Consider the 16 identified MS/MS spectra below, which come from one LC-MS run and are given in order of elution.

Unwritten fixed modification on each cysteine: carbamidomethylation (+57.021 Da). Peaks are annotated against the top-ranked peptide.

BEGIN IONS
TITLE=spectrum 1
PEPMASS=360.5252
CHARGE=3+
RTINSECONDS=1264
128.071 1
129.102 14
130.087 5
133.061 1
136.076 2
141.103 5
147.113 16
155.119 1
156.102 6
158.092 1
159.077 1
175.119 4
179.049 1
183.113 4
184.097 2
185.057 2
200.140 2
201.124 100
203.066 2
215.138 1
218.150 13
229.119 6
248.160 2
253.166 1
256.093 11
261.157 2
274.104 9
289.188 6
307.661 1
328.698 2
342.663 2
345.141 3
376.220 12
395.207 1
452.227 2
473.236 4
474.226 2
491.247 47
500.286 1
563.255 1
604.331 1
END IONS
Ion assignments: y1 175.119, y3 395.207, y4 452.227, b4 500.286, y1-NH3 158.092, y5-NH3 563.255, b2-NH3 253.166, immonium Y 136.076
What it could be:
- IRTEQGGYR: 0.90
Precursor mass error: +1.7 ppm
Neutral mass: 1078.554 Da

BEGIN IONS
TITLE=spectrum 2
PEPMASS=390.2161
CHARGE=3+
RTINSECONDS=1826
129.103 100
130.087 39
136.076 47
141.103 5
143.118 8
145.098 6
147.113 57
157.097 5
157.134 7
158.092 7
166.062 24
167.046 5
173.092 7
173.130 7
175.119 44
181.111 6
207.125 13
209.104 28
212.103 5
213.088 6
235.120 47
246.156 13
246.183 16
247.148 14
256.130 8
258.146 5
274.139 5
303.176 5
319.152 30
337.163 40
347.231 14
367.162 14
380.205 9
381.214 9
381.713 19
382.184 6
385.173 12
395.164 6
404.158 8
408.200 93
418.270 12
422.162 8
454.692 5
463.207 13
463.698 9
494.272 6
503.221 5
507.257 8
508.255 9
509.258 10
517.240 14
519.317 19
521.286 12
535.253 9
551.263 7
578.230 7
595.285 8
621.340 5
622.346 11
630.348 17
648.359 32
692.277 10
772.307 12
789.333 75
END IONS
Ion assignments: y1 147.113, y2 246.183, y3 347.231, y4 418.270, y5 519.317, y6 648.359, b2 209.104, b3 337.163, b4 408.200, b5 521.286, y1-H2O 129.103, y1-NH3 130.087, y6-H2O 630.348, b3-H2O 319.152, a2 181.111, a4 380.205, internal TAT-H2O 256.130, internal TAT 274.139
What it could be:
- HAQAIETATVK: 0.99
Precursor mass error: +1.4 ppm
Neutral mass: 1167.626 Da

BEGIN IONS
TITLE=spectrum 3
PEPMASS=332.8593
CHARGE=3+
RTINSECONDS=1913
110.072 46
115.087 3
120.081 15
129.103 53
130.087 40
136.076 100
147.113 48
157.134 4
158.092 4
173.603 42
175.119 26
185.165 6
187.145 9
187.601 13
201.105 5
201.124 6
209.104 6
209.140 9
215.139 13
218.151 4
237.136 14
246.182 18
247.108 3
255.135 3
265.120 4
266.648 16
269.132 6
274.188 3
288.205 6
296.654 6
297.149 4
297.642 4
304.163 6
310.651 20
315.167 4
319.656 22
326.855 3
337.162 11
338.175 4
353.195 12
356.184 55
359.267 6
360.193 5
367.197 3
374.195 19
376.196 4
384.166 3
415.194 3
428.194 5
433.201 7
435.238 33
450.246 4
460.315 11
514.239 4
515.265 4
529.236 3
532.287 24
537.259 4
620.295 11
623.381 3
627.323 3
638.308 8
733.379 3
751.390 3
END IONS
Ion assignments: y1 147.113, y2 246.182, y3 359.267, y4 460.315, y5 623.381, b2 237.136, b3 374.195, b3++ 187.601, b4 537.259, b4++ 269.132, b5 638.308, b5++ 319.656, b6 751.390, b6++ 376.196, y1-H2O 129.103, y1-NH3 130.087, b3-H2O 356.184, b5-H2O 620.295, b5-H2O++ 310.651, b6-H2O 733.379, b6-H2O++ 367.197, a2 209.140, precursor-H2O+++ 326.855, internal TL-CO 187.145, internal TL 215.139, internal YT-H2O 247.108, internal YT 265.120, internal HYTL 515.265, immonium H 110.072, immonium Y 136.076
What it could be:
- HVHYTLVK: 0.99
Precursor mass error: +0.8 ppm
Neutral mass: 995.556 Da

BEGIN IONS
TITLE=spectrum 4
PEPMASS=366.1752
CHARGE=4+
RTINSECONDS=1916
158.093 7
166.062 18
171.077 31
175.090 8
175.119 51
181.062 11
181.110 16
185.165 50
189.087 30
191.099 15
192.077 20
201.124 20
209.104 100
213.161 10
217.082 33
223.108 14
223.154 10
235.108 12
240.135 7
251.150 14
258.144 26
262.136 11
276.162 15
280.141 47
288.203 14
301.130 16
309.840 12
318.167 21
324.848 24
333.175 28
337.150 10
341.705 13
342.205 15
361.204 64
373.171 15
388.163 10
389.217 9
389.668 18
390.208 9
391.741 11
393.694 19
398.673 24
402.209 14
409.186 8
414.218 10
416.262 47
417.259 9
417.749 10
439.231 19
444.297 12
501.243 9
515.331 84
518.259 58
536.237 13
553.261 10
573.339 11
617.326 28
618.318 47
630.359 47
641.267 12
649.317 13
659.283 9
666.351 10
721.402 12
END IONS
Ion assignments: y2 276.162, y4 553.261, y5 666.351, y6++ 402.209, b2 209.104, b3 280.141, b4 409.186, b6 659.283, b7++ 398.673, y2-H2O 258.144, y3-NH3 373.171, y4-NH3 536.237, y5-NH3 649.317, y6-NH3++ 393.694, y8-H2O++ 518.259, b3-H2O 262.136, b6-H2O 641.267, b7-H2O++ 389.668, a2 181.110, internal SYH 388.163, internal YHL 414.218
What it could be:
- AHAESYHLYNEK: 0.99
Precursor mass error: +2.2 ppm
Neutral mass: 1460.672 Da

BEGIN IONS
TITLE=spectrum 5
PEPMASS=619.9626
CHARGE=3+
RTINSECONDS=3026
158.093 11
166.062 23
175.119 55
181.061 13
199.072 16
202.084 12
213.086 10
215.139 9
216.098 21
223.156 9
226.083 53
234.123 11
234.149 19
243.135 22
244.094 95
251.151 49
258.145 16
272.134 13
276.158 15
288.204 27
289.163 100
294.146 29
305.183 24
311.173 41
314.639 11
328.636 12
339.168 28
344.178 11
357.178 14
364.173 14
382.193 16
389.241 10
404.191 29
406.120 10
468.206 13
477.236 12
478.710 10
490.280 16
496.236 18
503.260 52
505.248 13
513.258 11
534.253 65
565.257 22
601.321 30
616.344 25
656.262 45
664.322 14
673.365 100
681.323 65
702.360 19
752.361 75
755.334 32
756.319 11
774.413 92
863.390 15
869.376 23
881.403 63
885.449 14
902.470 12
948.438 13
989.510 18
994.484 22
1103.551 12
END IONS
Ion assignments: y1 175.119, y2 289.163, y3 404.191, y4 503.260, y5 616.344, y6 673.365, y7 774.413, y8 902.470, y9 989.510, y10 1103.551, b2 251.151, b3 382.193, b4 496.236, b5 656.262, b5++ 328.636, b6 755.334, b7 869.376, b8++ 478.710, y1-NH3 158.093, y2-NH3 272.134, y8-NH3 885.449, a2 223.156, internal NS 202.084, internal SQ 216.098, internal MNC 406.120
What it could be:
- IHMNCVNSQTGLVDNR: 0.99
Precursor mass error: +2.1 ppm
Neutral mass: 1856.866 Da
Probable co-eluting peptide: ENIEAFGGDASK, 2+, precursor 619.29. Ions: b2 244.094, y3 305.183, b3 357.178, y6 534.253, y7 681.323, y8 752.361, y9 881.403, y10 994.484

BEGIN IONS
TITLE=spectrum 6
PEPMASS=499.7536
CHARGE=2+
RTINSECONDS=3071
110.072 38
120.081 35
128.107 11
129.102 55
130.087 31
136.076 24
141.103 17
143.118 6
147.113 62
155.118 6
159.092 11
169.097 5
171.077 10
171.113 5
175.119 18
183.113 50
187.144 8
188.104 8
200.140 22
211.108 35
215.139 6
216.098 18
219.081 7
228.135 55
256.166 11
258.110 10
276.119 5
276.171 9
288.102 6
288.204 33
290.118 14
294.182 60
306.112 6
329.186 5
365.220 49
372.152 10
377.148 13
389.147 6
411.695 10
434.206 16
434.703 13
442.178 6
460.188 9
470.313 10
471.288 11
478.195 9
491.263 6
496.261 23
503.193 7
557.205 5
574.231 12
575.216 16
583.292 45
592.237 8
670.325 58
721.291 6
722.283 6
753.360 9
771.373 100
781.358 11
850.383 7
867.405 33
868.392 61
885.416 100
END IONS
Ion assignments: y1 147.113, y2 294.182, y3 365.220, y4 496.261, y5 583.292, y6 670.325, y7 771.373, y8 885.416, b2 228.135, b3 329.186, y1-H2O 129.102, y1-NH3 130.087, y2-H2O 276.171, y7-H2O 753.360, y8-H2O 867.405, y8-NH3 868.392, y8-H2O++ 434.206, y8-NH3++ 434.703, b2-NH3 211.108, a2 200.140, internal NT-CO 188.104, internal NT 216.098, internal SM 219.081, internal TSS-H2O 258.110, internal TSS 276.119, internal SSM-H2O 288.102, internal SMA 290.118, internal SSM 306.112, internal SSMA 377.148, immonium F 120.081
What it could be:
- INTSSMAFK: 0.99
Precursor mass error: +2.4 ppm
Neutral mass: 997.493 Da

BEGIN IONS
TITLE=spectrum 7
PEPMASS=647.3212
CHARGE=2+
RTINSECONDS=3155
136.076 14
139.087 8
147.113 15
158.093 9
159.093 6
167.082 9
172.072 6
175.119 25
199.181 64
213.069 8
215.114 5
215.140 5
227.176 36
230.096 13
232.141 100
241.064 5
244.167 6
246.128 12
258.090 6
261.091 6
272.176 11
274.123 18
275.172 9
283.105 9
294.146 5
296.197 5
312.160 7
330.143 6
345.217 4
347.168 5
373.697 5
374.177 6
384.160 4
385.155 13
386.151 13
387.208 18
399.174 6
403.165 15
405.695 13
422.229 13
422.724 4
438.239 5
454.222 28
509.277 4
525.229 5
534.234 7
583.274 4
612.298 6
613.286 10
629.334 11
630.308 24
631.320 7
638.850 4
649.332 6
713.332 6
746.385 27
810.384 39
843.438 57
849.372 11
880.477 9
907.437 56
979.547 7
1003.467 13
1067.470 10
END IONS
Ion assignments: y1 147.113, y3 275.172, y4 438.239, y5 509.277, y7 713.332, y8 810.384, y8++ 405.695, y9 907.437, y9++ 454.222, y10 1067.470, y10++ 534.234, b2 227.176, b3 387.208, y7-CH4SO 649.332, y8-CH4SO 746.385, y8-CH4SO++ 373.697, y9-CH4SO 843.438, y10-CH4SO 1003.467, a2 199.181, internal PPGM(+15.99) 399.174, immonium Y 136.076
What it could be:
- IICPPGM(+15.99)AYGAK: 0.99
Precursor mass error: +1.6 ppm
Neutral mass: 1292.628 Da

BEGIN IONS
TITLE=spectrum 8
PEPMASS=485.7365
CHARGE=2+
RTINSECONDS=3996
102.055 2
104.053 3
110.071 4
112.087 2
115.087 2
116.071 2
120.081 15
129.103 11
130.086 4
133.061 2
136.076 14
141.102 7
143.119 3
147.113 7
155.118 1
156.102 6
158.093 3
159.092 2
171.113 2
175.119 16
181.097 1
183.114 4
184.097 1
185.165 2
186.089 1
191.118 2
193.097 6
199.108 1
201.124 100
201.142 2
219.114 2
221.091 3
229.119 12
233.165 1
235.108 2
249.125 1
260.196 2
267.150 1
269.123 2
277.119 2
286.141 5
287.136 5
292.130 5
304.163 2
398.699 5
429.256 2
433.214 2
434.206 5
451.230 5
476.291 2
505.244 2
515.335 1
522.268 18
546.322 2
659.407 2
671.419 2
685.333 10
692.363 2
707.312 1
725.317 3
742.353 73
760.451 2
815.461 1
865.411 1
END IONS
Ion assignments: y1 175.119, y2 304.163, y3 451.230, y4 522.268, y5 685.333, y6 742.353, b2 229.119, b3 286.141, y1-NH3 158.093, y2-NH3 287.136, y3-NH3 434.206, y4-NH3 505.244, a2 201.124, internal IG-CO 143.119, internal IG 171.113, internal AF-CO 191.118, internal GY-CO 193.097, internal AF 219.114, internal GY 221.091, internal YA 235.108, internal FE-CO 249.125, internal FE 277.119, internal GYA 292.130, immonium E 102.055, immonium R-NH3 112.087, immonium F 120.081, immonium Y 136.076
What it could be:
- DIGYAFER: 0.99
Precursor mass error: +2.9 ppm
Neutral mass: 969.458 Da

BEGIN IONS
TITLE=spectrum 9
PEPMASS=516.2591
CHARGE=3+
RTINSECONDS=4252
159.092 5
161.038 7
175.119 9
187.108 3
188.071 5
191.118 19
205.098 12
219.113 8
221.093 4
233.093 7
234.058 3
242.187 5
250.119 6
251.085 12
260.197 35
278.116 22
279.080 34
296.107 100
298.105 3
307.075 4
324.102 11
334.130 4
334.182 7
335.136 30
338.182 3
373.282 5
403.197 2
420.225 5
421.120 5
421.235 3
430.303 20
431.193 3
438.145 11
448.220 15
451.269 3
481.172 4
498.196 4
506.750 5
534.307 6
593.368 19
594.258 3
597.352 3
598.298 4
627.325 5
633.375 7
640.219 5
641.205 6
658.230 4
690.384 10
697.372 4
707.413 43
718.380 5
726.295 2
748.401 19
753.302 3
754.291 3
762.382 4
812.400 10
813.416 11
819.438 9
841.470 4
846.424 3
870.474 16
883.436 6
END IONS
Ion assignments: y1 175.119, y5 597.352, y7 841.470, y7++ 421.235, b2 221.093
What it could be:
- YGVSDPSPFAITHR: 0.90
Precursor mass error: -1.4 ppm
Neutral mass: 1545.755 Da
Probable co-eluting peptide: FADVM(+15.99)IYR, 2+, precursor 515.76. Ions: b2 219.113, y2 338.182, y3 451.269, y5 697.372, y6 812.400, y7 883.436

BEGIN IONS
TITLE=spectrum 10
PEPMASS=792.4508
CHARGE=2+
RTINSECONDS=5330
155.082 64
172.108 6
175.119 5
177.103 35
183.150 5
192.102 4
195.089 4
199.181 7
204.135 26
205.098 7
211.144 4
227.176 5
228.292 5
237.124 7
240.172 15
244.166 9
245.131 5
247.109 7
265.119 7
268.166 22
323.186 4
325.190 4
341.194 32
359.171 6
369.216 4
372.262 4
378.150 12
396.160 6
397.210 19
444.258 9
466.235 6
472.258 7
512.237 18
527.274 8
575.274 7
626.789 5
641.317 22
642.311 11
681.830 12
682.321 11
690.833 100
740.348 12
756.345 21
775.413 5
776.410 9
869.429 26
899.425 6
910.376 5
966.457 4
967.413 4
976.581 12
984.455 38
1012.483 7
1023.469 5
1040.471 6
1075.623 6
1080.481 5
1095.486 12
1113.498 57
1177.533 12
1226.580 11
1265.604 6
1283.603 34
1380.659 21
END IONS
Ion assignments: y2 244.166, y3 372.262, y8 976.581, b2 265.119, b3 396.160, b2-H2O 247.109, b3-H2O 378.150, a2 237.124
What it could be:
- YTMLVYNTLLKPK: 0.90
Precursor mass error: +4.9 ppm
Neutral mass: 1582.887 Da
Probable co-eluting peptide: GFPGIEDLDNWHGK, 2+, precursor 792.88. Ions: y2 204.135, b2 205.098, y3 341.194, b4 359.171, b5 472.258, y4 527.274, y5 641.317, y6 756.345, y7 869.429, y8 984.455, y9 1113.498, y10 1226.580, y11 1283.603, y12 1380.659

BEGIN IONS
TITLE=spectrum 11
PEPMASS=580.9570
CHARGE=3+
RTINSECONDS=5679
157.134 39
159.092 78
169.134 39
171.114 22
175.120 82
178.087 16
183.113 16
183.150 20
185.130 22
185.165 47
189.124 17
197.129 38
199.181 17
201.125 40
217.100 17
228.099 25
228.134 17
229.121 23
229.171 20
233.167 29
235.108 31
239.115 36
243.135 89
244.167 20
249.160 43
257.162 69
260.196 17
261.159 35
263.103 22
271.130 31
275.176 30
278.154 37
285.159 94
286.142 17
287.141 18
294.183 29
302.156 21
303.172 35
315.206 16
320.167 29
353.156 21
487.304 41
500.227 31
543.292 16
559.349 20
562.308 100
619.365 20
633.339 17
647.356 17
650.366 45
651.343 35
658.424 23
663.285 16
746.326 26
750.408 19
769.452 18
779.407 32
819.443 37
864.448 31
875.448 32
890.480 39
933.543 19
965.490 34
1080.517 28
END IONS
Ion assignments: y2 294.183, y3++ 197.129, y5 651.343, y6 750.408, y7 864.448, b2 239.115, b3 353.156, b4 500.227, b5 663.285, b6-H2O 746.326
What it could be:
- THNFYTLNVEEVFK: 0.90
Precursor mass error: -1.6 ppm
Neutral mass: 1739.849 Da

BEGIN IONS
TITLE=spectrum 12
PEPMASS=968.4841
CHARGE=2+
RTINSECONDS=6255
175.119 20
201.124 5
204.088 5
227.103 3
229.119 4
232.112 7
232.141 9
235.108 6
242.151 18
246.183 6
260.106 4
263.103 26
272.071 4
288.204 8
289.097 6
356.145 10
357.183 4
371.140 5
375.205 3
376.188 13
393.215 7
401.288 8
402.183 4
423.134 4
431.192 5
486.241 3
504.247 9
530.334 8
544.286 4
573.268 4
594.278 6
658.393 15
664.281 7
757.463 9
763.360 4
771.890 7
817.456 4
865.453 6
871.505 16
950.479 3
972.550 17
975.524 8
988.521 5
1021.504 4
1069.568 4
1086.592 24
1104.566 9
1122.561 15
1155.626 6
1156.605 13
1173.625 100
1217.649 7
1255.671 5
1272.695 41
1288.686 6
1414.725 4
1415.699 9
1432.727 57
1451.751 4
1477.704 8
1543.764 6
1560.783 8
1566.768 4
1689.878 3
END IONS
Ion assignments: y1 175.119, y2 288.204, y3 401.288, y4 530.334, y5 658.393, y6 757.463, y7 871.505, y8 972.550, y9 1086.592, y10 1173.625, y11 1272.695, y12 1432.727, y13 1560.783, b2 263.103, b3 376.188, b4 504.247, b5 664.281, y9-NH3 1069.568, y10-H2O 1155.626, y10-NH3 1156.605, y11-NH3 1255.671, y12-H2O 1414.725, y12-NH3 1415.699, y13-NH3 1543.764, y13-H2O++ 771.890, b4-H2O 486.241, a2 235.108, internal DL-CO 201.124, internal DL 229.119, internal CV-CO 232.112, internal LQ 242.151, internal CV 260.106, internal QC 289.097, internal LQC 402.183
What it could be:
- FDLQCVSNTNVQELLR: 0.99
Precursor mass error: +0.8 ppm
Neutral mass: 1934.954 Da

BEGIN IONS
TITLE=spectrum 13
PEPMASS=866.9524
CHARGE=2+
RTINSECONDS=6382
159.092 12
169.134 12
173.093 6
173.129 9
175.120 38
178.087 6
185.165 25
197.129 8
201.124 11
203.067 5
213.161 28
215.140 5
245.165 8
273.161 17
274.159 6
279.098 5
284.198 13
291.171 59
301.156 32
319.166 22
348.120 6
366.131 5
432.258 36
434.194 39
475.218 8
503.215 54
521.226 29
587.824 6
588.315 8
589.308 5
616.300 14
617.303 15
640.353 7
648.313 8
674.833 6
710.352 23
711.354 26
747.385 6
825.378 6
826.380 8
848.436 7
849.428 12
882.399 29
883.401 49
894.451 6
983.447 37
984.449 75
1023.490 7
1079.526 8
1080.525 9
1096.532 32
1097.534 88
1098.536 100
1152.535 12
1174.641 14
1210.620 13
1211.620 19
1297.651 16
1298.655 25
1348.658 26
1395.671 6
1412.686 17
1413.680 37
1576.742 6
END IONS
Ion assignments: y5 648.313, y6 747.385, y7 894.451, y8 1023.490, y9 1152.535, y11 1348.658, y11++ 674.833, b2 213.161, b3 284.198, y10-H2O++ 617.303, a2 185.165, immonium W 159.092
What it could be:
- VLATPVEEFVNSNWK: 0.90
Precursor mass error: +4.1 ppm
Neutral mass: 1731.890 Da

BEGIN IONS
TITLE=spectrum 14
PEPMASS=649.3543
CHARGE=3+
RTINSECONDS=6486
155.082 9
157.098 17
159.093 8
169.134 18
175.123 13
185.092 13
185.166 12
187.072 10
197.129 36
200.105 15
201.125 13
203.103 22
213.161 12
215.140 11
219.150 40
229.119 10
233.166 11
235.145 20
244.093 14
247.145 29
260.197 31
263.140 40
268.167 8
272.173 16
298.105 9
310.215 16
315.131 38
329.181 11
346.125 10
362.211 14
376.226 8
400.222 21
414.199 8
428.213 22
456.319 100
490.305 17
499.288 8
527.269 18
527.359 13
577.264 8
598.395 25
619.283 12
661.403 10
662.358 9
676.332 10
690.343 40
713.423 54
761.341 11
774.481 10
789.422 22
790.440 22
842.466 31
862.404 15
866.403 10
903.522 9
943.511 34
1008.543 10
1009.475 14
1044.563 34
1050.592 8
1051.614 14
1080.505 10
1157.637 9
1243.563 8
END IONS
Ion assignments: y2 260.197, y4 456.319, y5 527.359, y6 598.395, y7 713.423, y8 842.466, y9 943.511, y10 1044.563, y11 1157.637, b3 200.105, b4 315.131, b5 428.213, b7 690.343, b8 789.422, a5 400.222, a7 662.358, internal GAD 244.093, internal APV 268.167, internal PVI 310.215, internal TED 346.125, internal VYV 362.211, internal IVY 376.226
What it could be:
- AGADIVYVITTEDAAPVIK: 0.99
Precursor mass error: +0.1 ppm
Neutral mass: 1945.041 Da

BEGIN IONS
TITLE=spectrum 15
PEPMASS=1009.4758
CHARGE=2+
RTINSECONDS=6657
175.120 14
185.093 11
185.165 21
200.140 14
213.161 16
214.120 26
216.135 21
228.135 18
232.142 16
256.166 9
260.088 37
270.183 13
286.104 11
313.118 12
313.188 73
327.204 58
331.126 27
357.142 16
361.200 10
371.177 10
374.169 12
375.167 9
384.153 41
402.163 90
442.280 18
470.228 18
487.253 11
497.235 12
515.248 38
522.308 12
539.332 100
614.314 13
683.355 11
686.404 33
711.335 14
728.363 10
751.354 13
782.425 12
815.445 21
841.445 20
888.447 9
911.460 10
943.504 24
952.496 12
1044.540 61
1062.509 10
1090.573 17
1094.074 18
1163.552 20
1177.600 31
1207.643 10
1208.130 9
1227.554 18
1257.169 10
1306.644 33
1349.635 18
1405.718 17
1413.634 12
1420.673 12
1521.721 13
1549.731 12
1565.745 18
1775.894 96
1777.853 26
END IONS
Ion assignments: y1 175.120, y2 361.200, y5 751.354, y9 1227.554, y10 1413.634, b2 213.161, b3 270.183, y8-CH4SO 1062.509, y9-CH4SO 1163.552, y10-CH4SO 1349.635, y11-CH4SO 1420.673, y12-CH4SO 1521.721, a2 185.165
What it could be:
- VLGYTAWTLM(+15.99)DNFEWR: 0.90
Precursor mass error: -1.7 ppm
Neutral mass: 2016.937 Da

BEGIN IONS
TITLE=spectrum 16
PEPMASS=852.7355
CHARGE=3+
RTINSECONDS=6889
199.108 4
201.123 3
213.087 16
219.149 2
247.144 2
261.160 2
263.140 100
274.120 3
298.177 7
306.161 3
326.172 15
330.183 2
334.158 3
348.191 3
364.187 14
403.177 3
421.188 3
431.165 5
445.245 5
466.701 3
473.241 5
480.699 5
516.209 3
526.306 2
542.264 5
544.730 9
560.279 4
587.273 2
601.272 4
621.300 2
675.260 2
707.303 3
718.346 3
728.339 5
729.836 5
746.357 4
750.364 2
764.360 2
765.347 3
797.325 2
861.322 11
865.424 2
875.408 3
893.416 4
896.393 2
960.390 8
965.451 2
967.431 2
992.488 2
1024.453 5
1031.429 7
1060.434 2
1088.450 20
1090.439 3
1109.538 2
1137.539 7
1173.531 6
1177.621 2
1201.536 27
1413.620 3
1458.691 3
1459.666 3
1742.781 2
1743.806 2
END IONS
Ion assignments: y2 263.140, y3 364.187, b6 675.260, b8 861.322, b8++ 431.165, b9 960.390, b9++ 480.699, b10 1031.429, b11 1088.450, b11++ 544.730, b12 1201.536, b12++ 601.272, b14 1413.620, y4-H2O 445.245, y7-H2O 865.424, b8-CH4SO 797.325, b9-CH4SO 896.393, b10-CH4SO 967.431, b11-CH4SO 1024.453, b12-CH4SO 1137.539, b17-H2O 1742.781, internal TP 199.108, internal VT 201.123, internal PD 213.087, internal FV-CO 219.149, internal FV 247.144, internal IF 261.160, internal SW 274.120, internal VTP 298.177, internal WF-CO 306.161, internal LPD 326.172, internal IFS-H2O 330.183, internal WF 334.158, internal IFS 348.191, internal FSW-H2O 403.177, internal FSW 421.188, internal PDIF 473.241, internal PDIFSW 746.357
What it could be:
- M(+15.99)AFGHDGEVAGLPDIFSWFVTPF: 0.90
Precursor mass error: +0.6 ppm
Neutral mass: 2555.185 Da

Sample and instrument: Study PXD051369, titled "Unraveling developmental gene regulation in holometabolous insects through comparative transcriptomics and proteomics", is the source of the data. Material from Bombyx mori was analysed. Conditions of this sample: material: whole animal; time: pupa, day 3 post-pupation; stage: pupa. The enzyme used for digestion was trypsin. Instrument: Orbitrap Exploris 480; fragmentation: HCD.